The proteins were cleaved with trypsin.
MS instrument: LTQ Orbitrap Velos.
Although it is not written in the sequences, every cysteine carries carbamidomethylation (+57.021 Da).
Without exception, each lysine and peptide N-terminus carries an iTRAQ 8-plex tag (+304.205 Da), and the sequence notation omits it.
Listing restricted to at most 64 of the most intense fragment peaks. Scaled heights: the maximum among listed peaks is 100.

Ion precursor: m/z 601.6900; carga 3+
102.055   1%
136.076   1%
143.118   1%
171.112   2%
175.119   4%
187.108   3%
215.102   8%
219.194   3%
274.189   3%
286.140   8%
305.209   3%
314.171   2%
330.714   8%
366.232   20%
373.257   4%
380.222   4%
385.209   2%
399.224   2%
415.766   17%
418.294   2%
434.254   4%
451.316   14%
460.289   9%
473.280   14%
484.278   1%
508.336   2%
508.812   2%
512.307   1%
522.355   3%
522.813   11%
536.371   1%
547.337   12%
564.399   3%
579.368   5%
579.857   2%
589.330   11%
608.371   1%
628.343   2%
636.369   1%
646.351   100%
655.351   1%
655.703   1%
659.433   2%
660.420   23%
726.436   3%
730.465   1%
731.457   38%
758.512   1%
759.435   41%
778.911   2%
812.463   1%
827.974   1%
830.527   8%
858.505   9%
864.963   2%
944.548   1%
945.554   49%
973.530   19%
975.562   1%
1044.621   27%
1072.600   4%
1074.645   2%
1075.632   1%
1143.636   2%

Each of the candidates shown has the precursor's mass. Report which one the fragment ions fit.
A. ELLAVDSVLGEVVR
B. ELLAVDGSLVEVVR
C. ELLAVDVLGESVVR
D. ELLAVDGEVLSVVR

Candidate C.

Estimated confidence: 99%
Annotation: 102.055 imm. E, 143.118 internal AV-CO, 171.112 internal AV, 175.119 y1, 187.108 internal SV, 215.102 internal VD, 274.189 y2, 286.140 internal AVD, 314.171 internal VDV, 373.257 y3, 380.222 y7++, 385.209 internal AVDV, 399.224 internal LAVD, 434.254 b1, 460.289 y4, 547.337 b2, 589.330 y5, 628.343 y6-H2O, 646.351 y6, 660.420 b3, 731.457 b4, 759.435 y7, 830.527 b5, 858.505 y8, 945.554 b6, 973.530 y9, 1044.621 b7, 1072.600 y10, 1143.636 y11